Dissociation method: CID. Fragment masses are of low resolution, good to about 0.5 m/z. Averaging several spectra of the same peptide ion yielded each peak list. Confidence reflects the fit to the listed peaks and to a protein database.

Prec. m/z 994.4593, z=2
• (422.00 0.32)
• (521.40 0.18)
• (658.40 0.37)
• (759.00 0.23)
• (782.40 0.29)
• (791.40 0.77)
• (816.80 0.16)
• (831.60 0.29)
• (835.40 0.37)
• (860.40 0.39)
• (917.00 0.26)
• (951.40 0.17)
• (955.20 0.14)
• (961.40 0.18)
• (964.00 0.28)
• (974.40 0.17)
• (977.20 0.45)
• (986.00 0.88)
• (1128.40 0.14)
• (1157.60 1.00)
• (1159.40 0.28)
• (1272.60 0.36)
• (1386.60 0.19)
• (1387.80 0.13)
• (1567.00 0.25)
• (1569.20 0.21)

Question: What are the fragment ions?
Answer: y3 = 422.00, y4 = 521.40, y5 = 658.40, y13-H2O^2+ = 782.40, y13^2+ = 791.40, b8 = 831.60, y7 = 860.40, b10 = 1128.40, y9 = 1157.60, y10 = 1272.60, b14 = 1567.00

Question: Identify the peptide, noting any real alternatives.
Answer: VGYSPVLDC[Carbamidomethyl]HTTHVSC[Carbamidomethyl]R
Estimated probability: 0.99

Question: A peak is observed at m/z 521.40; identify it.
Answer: Peak m/z 521.40 -> y4: the last 4 residues (VSCR), charge 1+.